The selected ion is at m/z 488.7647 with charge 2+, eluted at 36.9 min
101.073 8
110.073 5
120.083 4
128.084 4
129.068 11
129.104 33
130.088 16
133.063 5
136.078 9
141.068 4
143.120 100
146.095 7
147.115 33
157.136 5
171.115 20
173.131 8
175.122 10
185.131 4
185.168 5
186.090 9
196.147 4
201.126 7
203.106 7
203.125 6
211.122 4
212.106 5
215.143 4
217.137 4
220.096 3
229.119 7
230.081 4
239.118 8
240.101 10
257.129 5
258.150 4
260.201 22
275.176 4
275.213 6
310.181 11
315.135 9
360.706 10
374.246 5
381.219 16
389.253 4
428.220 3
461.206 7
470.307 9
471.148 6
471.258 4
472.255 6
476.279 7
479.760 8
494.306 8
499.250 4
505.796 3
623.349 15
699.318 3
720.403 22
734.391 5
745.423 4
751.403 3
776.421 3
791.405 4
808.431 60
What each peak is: 101.073 [a1]; 120.083 [F immonium]; 129.104 [y1-H2O]; 130.088 [y1-NH3]; 147.115 [y1]; 239.118 [b2-H2O]; 240.101 [b2-NH3]; 257.129 [b2]; 260.201 [y2]; 360.706 [y6^2]; 461.206 [internal PFSE]; 476.279 [y4]; 479.760 [precursor-H2O^2]; 623.349 [y5]; 699.318 [b6-H2O]; 720.403 [y6]
ID: QQPFSEIK - 0.99
Formula: C44H69N11O14
Calculated mass: 975.5025 Da
Precursor mass error: +12.6 ppm
Matched intensity: 32%
Cleavages seen: 5 of 7
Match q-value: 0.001

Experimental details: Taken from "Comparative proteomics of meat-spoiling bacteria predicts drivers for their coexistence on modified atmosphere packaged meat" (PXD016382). Experimental condition: material: bacterial cells; medium: meat simulation medium; time: exponential growth phase. The sample was digested using trypsin. Instrument used: Q Exactive HF-X. Fragmentation used: HCD.